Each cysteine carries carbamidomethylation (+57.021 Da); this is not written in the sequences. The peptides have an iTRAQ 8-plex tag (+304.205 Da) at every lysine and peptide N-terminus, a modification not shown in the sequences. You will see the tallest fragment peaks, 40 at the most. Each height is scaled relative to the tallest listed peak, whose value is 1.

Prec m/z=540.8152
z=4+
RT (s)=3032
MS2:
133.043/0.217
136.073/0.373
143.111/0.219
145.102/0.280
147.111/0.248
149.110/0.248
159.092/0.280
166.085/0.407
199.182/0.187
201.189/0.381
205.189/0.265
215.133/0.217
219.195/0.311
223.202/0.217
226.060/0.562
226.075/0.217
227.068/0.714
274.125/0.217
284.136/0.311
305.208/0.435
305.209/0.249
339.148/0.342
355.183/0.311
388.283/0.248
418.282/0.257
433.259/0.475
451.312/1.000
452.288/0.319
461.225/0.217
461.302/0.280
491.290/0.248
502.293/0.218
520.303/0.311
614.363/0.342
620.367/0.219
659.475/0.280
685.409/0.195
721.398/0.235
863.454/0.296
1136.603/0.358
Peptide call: QSLETICLLLAYK
Probability correct: 0.90
Could also be: none
Modifications: only the fixed ones; Chemical formula: C84[13C]14H166N22[15N]2O27S; Error: -7.8 ppm; Observed mass: 2159.232 Da
Ions assigned: y1+ = 451.312, y3+ = 685.409, b2+ = 520.303, b7+ = 1136.603, b2-H2O+ = 502.293, immonium C(cam) = 133.043, immonium Y = 136.073

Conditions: The specimen is from Felis catus. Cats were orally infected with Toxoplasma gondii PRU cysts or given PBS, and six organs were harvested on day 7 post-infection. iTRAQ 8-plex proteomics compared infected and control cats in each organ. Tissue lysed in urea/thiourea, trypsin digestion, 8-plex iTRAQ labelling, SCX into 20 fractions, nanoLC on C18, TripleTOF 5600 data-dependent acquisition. Sample conditions: time: 7 days post-infection. Enzyme used for proteolysis: trypsin. Run on TripleTOF 5600.